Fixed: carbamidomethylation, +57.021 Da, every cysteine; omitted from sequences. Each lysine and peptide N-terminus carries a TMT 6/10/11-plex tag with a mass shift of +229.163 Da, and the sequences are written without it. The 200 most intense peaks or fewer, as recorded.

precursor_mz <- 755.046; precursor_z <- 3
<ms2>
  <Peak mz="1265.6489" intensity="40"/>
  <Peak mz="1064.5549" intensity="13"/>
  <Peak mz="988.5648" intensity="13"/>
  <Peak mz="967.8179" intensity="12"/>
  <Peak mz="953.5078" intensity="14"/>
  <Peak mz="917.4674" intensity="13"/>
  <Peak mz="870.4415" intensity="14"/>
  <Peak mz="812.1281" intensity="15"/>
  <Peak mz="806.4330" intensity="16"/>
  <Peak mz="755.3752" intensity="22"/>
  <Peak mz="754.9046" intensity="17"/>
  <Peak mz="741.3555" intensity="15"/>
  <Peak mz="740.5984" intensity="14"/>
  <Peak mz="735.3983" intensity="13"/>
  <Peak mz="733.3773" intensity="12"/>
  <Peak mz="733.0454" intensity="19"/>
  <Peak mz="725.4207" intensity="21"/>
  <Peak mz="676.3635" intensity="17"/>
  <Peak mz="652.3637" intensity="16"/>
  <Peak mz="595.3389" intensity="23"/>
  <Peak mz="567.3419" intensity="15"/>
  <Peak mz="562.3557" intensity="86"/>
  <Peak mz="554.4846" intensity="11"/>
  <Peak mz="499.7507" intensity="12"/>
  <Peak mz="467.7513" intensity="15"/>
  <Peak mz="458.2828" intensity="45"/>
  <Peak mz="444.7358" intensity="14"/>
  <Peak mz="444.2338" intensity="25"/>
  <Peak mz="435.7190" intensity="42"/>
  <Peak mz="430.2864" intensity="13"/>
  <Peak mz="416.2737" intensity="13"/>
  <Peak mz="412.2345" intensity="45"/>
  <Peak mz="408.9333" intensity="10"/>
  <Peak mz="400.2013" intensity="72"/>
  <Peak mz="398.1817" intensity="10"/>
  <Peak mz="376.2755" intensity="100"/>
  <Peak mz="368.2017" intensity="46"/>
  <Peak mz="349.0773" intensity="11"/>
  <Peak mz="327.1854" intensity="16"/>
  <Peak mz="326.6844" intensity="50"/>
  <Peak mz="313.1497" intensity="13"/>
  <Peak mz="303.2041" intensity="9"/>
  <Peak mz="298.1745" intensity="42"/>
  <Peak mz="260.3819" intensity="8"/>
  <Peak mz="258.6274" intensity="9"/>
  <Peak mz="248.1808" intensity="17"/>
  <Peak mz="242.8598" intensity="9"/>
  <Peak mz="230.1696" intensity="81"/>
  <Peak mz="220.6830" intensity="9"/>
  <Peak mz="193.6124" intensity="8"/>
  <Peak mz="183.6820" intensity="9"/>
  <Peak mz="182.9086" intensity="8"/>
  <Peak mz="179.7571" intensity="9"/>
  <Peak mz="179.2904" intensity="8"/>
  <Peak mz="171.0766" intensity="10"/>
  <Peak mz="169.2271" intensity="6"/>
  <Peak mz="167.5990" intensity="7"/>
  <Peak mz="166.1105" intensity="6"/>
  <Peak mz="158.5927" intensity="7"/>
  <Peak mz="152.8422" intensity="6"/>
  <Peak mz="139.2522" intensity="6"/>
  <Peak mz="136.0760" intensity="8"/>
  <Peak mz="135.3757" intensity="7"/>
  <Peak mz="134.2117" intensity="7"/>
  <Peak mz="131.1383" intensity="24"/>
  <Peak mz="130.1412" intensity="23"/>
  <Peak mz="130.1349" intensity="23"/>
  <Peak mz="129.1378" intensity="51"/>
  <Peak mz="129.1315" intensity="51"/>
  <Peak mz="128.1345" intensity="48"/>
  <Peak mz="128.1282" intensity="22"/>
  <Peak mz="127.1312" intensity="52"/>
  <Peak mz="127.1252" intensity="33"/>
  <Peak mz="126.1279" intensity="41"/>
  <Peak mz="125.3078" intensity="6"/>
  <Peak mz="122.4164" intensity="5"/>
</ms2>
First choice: EVHGM(ox)AQPSQNNYWK (secure)
PTMs: oxidation on M5; Formula: C94[13C]8H153N25[15N]2O29S; Bond coverage: 10 of 14; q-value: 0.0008; Protein match: Stromal cell-derived factor 2 (SDF2, Q99470); Observed mass: 2262.116 Da; Order taken from the database: E1-V2, P8-Q10
Marked peaks: 376.2755 y1 | 562.3557 y2 | 725.4207 y3 | 953.5078 y5 | 1265.6489 y8 | 458.2828 b2 | 595.3389 b3 | 298.1745 b3^2 | 652.3637 b4 | 326.6844 b4^2 | 400.2013 b5^2 | 870.4415 b6 | 435.7190 b6^2 | 499.7507 b7^2 | 735.3983 b5-CH4SO | 806.4330 b6-CH4SO | 430.2864 a2 | 567.3419 a3 | 313.1497 int QPS | 136.0760 Imm-Y | 230.1696 cleaved tag | 126.1279 tag reporter | 127.1252 tag reporter | 127.1312 tag reporter | 128.1282 tag reporter | 128.1345 tag reporter | 129.1315 tag reporter | 129.1378 tag reporter | 130.1349 tag reporter | 130.1412 tag reporter | 131.1383 tag reporter | 327.1854 b4^2 iso1

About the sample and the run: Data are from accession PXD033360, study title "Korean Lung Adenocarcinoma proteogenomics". The analysed material came from Homo sapiens. Conditions of this sample: material: lung tissue; clinical group: never-smoker lung adenocarcinoma without EGFR or ALK alteration; extract: tryptic peptides, high-pH reversed-phase fraction, global proteome; fraction: 14. The proteins had been digested by trypsin. Fragment spectra were generated by HCD and measured on Q Exactive.